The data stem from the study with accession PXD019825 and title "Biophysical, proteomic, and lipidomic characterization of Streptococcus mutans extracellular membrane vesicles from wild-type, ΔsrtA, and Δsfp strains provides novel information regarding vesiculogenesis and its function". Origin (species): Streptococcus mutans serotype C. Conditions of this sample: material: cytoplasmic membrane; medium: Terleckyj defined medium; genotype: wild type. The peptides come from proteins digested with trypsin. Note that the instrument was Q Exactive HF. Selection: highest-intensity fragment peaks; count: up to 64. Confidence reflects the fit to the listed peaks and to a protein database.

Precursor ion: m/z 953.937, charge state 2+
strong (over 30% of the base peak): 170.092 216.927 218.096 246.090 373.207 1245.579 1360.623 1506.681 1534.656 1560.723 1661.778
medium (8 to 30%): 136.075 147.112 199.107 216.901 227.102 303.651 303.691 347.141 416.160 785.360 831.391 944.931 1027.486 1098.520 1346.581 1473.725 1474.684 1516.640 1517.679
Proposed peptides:
1. NMTSLDFAEITTSTPEK with a sodium ion in place of a proton (+21.982 Da) (unlocalised), 90%
From protein: Large ribosomal subunit protein uL2 (rplB, A0AAX1K108)
Residues: 15-31
Precursor neutral mass: 1905.859 Da
Peak labels: 147.112 y1 +K, 373.207 y3 +PE, 1027.486 y9, 1098.520 y10 +A, 1245.579 y11 +F, 1360.623 y12 +D, 1473.725 y13 +L, 1560.723 y14 +S, 1661.778 y15 +T, 831.391 y15++, 246.090 b2 +NM, 347.141 b3 +T, 1346.581 b12, 1534.656 b14 +ST, 416.160 b4-H2O, 1516.640 b14-H2O, 218.096 a2, 944.931 precursor-H2O++, 199.107 internal TP, 227.102 internal PE